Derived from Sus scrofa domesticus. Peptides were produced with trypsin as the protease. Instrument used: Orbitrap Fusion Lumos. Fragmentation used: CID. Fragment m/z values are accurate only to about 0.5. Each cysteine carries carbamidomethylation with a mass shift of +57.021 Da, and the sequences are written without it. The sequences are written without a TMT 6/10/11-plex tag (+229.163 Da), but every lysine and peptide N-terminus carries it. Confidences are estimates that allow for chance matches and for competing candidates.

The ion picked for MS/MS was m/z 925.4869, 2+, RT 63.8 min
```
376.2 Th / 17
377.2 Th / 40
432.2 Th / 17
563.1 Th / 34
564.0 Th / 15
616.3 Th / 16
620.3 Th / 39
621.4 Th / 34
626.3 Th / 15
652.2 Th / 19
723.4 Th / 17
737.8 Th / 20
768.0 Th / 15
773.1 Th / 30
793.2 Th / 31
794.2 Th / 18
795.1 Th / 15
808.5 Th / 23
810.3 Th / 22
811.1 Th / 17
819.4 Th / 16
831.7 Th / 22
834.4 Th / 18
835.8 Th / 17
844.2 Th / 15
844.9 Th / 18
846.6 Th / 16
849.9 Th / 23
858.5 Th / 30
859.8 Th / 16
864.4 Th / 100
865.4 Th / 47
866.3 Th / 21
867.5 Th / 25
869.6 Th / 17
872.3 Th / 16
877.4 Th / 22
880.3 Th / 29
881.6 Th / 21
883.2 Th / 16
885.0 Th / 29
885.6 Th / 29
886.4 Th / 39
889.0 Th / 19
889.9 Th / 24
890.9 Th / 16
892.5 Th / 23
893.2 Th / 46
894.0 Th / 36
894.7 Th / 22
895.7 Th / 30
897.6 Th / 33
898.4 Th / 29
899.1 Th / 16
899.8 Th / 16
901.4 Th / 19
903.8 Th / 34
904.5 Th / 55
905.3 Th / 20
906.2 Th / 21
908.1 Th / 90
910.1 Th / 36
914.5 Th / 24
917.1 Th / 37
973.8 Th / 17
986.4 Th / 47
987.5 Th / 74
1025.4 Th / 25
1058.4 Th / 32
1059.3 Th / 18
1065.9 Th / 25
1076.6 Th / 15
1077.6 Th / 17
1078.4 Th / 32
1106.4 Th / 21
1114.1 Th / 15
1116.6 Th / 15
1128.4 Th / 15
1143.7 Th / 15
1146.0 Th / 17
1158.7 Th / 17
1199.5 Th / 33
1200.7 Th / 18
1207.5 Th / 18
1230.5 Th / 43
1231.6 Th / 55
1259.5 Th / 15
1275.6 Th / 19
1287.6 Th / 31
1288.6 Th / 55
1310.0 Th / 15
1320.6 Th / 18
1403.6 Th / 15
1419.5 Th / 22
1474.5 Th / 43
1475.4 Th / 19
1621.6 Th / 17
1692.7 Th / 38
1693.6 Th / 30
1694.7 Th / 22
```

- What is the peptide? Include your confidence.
  FWGPGPDAANMTK
Confidence: 99%

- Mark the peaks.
  376.2 -> y1+, 377.2 -> b1+, 563.1 -> b2+, 564.0 -> b2+ isotope, 620.3 -> b3+, 793.2 -> y5+, 794.2 -> y5+ isotope, 864.4 -> y6+, 865.4 -> y6+ isotope, 986.4 -> b7+, 1076.6 -> y8+, 1128.4 -> b9+, 1230.5 -> y10+, 1287.6 -> y11+, 1474.5 -> b12+, 1475.4 -> b12+ isotope

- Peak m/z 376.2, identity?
  m/z 376.2 is identified as y1+, representing the last residue (K), charge 1+.